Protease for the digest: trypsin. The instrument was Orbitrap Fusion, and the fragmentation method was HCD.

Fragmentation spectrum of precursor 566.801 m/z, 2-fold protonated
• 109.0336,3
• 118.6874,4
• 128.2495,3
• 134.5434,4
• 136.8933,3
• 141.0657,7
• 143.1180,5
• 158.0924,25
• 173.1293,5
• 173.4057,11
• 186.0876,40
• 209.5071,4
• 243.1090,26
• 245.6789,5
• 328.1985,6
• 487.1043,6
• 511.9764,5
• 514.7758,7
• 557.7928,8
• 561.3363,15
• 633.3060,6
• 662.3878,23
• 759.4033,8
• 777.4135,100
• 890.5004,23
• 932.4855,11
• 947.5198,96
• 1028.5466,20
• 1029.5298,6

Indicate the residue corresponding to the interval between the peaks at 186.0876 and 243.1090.
Measured gap 57.0214 versus residue mass 57.0215: a match to glycine (G).

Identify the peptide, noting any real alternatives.
NAGIDTSTVVR, probability 0.99

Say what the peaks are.
777.4135	y7
947.5198	y9
186.0876	b2
243.1090	b3
158.0924	a2
662.3878	y6
890.5004	y8
561.3363	y5
759.4033	y7-H2O
557.7928	precursor-H2O^2

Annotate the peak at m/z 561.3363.
At m/z 561.3363: y5, corresponding to the last 5 residues (STVVR), charge 1+.

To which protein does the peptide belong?
ABC1 atypical kinase-like domain-containing protein (ubiB1, A0A0D8FSK2), residues 306 to 316.